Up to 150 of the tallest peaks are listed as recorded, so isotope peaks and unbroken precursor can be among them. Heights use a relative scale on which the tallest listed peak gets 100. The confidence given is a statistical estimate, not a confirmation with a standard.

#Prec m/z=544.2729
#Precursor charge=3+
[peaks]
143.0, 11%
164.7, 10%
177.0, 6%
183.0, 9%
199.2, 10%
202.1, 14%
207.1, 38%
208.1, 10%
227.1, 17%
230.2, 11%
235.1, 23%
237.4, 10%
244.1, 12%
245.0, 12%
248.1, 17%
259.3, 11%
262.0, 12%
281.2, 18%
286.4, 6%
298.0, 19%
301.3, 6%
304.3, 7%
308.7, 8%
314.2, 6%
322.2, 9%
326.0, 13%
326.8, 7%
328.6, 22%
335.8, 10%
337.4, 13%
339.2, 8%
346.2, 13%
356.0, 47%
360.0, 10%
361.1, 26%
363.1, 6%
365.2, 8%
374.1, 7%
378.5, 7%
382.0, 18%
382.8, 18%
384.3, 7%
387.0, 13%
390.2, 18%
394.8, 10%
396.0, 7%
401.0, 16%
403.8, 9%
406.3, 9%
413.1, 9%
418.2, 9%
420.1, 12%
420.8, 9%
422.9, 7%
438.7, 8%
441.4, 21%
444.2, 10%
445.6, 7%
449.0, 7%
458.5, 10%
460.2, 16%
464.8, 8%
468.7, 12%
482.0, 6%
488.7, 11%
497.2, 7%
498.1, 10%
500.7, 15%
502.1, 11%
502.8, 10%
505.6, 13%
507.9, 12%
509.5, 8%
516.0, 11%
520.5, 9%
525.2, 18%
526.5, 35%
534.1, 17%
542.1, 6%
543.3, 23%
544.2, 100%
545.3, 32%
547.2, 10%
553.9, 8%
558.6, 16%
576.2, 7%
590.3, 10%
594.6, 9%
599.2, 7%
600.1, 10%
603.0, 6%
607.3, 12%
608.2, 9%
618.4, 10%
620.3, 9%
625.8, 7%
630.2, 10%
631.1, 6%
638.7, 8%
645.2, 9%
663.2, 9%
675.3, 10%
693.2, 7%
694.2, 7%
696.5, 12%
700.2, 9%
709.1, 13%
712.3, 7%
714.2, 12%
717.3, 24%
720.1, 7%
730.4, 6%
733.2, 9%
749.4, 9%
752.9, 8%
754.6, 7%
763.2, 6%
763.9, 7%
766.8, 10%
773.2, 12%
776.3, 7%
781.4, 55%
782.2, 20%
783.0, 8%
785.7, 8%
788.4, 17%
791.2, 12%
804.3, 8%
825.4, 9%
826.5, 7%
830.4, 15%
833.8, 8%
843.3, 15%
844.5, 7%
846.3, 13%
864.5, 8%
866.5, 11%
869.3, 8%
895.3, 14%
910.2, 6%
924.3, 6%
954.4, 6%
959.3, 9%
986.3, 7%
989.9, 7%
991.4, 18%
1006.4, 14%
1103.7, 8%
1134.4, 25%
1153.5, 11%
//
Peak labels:
y2 +TK 248.1
y3 +L 361.1
y5 +M[Oxidation]V 607.3
y6 +S 694.2
y7 +S 781.4
b2 +SF 235.1
b3 +F 382.0
a2 207.1
y4 or b8-H2O^2 460.2
b9-H2O or y9-NH3 1006.4
y7 M+1 782.2
ID: SFFPEEISSM[Oxidation]VLTK
Confidence: confident, 99%
Chemical formula: C74H115N15O24S
Calculated monoisotopic mass: 1629.7960 Da
Intensity explained: 13%
Cleavages seen: 7 of 13
Residues the ladder does not order: S1-F2, P4-I7, M10-V11, T13-K14

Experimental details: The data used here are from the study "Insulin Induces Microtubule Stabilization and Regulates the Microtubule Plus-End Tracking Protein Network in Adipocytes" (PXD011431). Species listed for the study: Rattus norvegicus and Mus musculus. Fragments were measured at unit resolution, so match them within 0.5 m/z.